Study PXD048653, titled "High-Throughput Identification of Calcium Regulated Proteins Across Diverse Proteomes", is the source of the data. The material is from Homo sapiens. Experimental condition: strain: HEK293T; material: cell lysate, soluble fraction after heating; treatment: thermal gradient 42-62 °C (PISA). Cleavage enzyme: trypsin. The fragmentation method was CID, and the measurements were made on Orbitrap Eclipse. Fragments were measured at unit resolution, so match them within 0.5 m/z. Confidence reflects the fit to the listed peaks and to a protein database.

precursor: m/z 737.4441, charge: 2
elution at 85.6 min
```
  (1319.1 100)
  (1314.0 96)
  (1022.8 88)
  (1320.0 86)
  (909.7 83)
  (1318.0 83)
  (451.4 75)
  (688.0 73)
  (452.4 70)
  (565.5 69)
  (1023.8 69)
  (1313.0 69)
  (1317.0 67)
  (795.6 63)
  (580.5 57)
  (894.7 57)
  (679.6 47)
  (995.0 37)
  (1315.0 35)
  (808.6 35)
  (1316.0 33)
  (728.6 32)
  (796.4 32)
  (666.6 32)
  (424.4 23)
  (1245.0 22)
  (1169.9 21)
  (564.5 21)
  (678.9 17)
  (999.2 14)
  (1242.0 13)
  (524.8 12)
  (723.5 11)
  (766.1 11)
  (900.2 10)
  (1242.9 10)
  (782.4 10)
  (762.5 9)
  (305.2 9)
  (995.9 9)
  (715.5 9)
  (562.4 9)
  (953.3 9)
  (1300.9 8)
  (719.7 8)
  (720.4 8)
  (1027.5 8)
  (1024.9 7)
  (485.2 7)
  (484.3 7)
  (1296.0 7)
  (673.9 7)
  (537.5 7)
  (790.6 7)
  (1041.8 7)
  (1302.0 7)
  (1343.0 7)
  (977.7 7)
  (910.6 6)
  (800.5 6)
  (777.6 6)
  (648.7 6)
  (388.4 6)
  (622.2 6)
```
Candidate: [TMTpro]-FITEVEK[TMTpro]
Conf.: likely, 80%
Competing matches: [TMTpro]-FLTEVEK[TMTpro], unlikely, 15%
Peaks accounted for for the first candidate:
451.4 → y1
580.5 → y2
679.6 → y3
808.6 → y4
909.7 → y5
1022.8 → y6
565.5 → b2
666.6 → b3
795.6 → b4
894.7 → b5
562.4 → y2-H2O
790.6 → y4-H2O
648.7 → b3-H2O
777.6 → b4-H2O
424.4 → a1
537.5 → a2
728.6 → p-H2O++
910.6 → y5 iso1